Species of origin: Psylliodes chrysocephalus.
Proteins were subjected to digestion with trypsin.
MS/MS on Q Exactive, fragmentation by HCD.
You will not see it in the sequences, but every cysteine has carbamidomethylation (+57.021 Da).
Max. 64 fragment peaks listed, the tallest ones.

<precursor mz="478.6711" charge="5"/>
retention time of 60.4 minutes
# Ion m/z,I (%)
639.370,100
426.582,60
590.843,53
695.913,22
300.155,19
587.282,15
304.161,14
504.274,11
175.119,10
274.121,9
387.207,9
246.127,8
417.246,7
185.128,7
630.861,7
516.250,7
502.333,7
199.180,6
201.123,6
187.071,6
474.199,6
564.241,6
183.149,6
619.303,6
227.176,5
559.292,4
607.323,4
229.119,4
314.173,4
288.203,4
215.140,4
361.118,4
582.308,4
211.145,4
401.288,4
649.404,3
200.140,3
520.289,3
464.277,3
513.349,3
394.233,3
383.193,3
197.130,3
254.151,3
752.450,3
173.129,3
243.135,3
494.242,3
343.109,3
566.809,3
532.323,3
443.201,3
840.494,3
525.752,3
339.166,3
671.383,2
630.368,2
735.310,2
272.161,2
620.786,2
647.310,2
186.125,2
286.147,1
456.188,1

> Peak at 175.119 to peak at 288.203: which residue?
Observed difference: 113.084. Matching residue: leucine or isoleucine (L/I). Residue mass: 113.084.

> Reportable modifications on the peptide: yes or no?
No, none.

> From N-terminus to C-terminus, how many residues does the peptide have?
21 residues long.

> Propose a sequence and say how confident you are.
CLIEALDAILPPSRPTEKPLR
Confidence in the match: almost certain

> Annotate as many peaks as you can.
y1 at 175.119 | y2 at 288.203 | y4 at 513.349 | y7 at 840.494 | y10++ at 590.843 | y10+++ at 394.233 | y11++ at 639.370 | y11+++ at 426.582 | y12++ at 695.913 | y12+++ at 464.277 | y13++ at 752.450 | b2 at 274.121 | b3 at 387.207 | b4 at 516.250 | b5 at 587.282 | y11-H2O++ at 630.368 | y11-NH3++ at 630.861 | a2 at 246.127 | a5 at 559.292 | int. LP-CO at 183.149 | int. AL at 185.128 | int. DA at 187.071 | int. LI-CO at 199.180 | int. LD-CO at 201.123 | int. LP at 211.145 | int. IE-CO at 215.140 | int. LI at 227.176 | int. LD at 229.119 | int. IE at 243.135 | int. ALD at 300.155 | int. IEA at 314.173

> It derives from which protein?
Elongation factor 1-alpha (PSYICH_LOCUS4170, A0A9P0CKU5), residues 227 to 247.